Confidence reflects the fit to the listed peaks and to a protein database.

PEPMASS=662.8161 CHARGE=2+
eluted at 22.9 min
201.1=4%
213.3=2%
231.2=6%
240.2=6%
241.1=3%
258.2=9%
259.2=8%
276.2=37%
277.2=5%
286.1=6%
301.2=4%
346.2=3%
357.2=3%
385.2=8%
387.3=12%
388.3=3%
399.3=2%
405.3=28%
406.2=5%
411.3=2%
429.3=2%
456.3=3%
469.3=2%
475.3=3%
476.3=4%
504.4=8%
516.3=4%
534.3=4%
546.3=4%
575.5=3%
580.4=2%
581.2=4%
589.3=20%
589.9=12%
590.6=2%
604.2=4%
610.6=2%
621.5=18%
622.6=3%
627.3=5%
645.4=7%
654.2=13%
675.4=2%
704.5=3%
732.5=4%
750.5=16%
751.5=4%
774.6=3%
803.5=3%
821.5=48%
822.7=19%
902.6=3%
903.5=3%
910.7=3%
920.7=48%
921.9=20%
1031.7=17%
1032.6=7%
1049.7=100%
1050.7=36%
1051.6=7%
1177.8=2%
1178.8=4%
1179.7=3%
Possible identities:
* FKEVAESEEEK, 0.99
Modifications: none
Calculated monoisotopic mass: 1323.6194 Da
Bond coverage: 8 of 10
Residues whose order the peaks leave open: none
What each peak is: 1049.7 is y9 | 821.5 is y7 | 920.7 is y8 | 276.2 is y2 or b2 | 1050.7 is y9 isotope | 405.3 is y3 or b3 | 589.3 is y10^2 | 822.7 is y7 isotope | 621.5 is y5 | 1031.7 is b9-18 or y9-18 | 750.5 is y6 | 654.2 is parent-18^2 | 387.3 is b3-18 or y3-18 | 258.2 is b2-18 or y2-18 | 504.4 is b4 | 534.3 is y4 | 751.5 is y6 isotope | 1178.8 is b10 | 732.5 is y6-18 | 575.5 is b5 | 622.6 is y5 isotope | 774.6 is b7-17 | 704.5 is b6 | 803.5 is y7-18 | 1179.7 is b10 isotope | 1177.8 is y10

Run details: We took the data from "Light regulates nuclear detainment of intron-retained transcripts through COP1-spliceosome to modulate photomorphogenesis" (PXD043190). This sample is of Arabidopsis thaliana origin. Sample conditions: genotype: DCS4 overexpression (Flag tag); treatment: immunoprecipitation bait DCS4 (Flag tag). Peptides were produced with trypsin as the protease. Mass spectrometer Orbitrap Fusion, fragmentation HCD. Fragment m/z values are accurate only to about 0.5.